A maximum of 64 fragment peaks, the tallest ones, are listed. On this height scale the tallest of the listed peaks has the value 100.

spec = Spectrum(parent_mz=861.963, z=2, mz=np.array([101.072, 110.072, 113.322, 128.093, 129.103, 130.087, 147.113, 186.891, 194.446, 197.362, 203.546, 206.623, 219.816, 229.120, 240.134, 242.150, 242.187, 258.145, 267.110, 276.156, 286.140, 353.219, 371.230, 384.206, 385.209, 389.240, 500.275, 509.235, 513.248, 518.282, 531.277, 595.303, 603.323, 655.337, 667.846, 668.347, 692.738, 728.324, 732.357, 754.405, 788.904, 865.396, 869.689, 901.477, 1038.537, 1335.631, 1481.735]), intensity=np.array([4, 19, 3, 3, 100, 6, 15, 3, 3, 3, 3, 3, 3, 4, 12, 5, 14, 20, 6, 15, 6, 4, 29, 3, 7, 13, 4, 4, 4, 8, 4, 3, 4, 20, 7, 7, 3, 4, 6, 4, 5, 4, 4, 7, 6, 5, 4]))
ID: LKEVTNHFVHELEK
Probability correct: 99%
Not ruled out: none found
Mods: none | Theoretical neutral mass: 1721.9101 Da | Protein match: Phosphotransferase (emp-1, V5IP98) | Position in protein: 43-56 | Organism: Neurospora crassa
Peak assignments: 147.113 = y_1; 276.156 = y_2; 389.240 = y_3; 518.282 = y_4; 655.337 = y_5; 754.405 = y_6; 901.477 = y_7; 1038.537 = y_8; 1481.735 = y_12; 242.187 = b_2; 371.230 = b_3; 603.323 = b_10++; 667.846 = b_11++; 788.904 = b_13++; 129.103 = y_1-H2O; 130.087 = y_1-NH3; 258.145 = y_2-H2O; 500.275 = y_4-H2O; 668.347 = y_11-NH3++; 732.357 = y_12-H2O++; 353.219 = b_3-H2O; 229.120 = internal EV; 267.110 = internal HE; 384.206 = internal HFV; 509.235 = internal HELE; 513.248 = internal FVHE; 110.072 = immonium H

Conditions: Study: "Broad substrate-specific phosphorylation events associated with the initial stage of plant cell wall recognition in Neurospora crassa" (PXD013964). The sample was obtained from Neurospora crassa. Sample conditions: strain: FGSC 2489; genotype: wild type; medium: Vogel's salts, pre-grown on 2% sucrose; treatment: D-xylose; dose: 2 mM; time: 2 minute. Enzymatic digestion was performed using trypsin. Spectra were acquired on Q Exactive.